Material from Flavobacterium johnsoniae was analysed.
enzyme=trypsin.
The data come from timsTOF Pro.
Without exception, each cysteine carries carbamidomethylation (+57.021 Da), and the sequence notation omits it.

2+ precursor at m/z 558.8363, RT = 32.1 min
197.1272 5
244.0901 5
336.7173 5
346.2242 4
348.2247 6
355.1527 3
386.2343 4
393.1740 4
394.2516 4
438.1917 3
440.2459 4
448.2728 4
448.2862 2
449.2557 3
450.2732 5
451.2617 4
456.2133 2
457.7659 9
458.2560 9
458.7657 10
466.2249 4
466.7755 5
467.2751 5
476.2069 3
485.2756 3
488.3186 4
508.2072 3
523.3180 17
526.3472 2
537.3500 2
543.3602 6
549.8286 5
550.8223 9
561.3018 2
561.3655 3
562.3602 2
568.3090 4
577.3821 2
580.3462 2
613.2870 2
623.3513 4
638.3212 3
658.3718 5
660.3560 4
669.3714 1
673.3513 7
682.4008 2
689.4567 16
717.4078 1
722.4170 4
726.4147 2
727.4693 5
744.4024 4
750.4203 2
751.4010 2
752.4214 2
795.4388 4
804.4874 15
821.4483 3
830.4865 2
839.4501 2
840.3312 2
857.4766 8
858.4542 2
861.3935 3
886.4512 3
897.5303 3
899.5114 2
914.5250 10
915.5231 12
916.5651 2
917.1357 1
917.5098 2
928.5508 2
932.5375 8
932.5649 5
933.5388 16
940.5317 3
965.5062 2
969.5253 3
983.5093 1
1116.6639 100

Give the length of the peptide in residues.
10 amino acid residues.

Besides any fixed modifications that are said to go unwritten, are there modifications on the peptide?
No, none.

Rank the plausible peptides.
AIQDKITSLK (prob. 99%)

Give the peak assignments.
p at 1116.6639 | y9^2 at 523.3180 | y6 at 689.4567 | y7 at 804.4874 | y8-NH3 at 915.5231 | y8-H2O at 914.5250 | y8-H2O^2 at 457.7659 | y8-NH3^2 at 458.2560 | b8 at 857.4766 | y8 at 932.5375 | y5-H2O at 543.3602 | y8^2+i at 467.2751 | y6-NH3^2 at 336.7173 | p-H2O^2 at 549.8286 | y8^2 at 466.7755 | y4 at 448.2728 | internal IQDK at 485.2756 | y5 at 561.3655 | b7-H2O at 752.4214

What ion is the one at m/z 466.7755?
The signal at m/z 466.7755 is annotated y8^2: the last 8 residues (QDKITSLK), charge 2+.

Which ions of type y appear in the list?
y4, y5, y6, y7, y8 and y9.

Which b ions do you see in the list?
b8.

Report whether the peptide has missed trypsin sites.
After K5; 1 in total.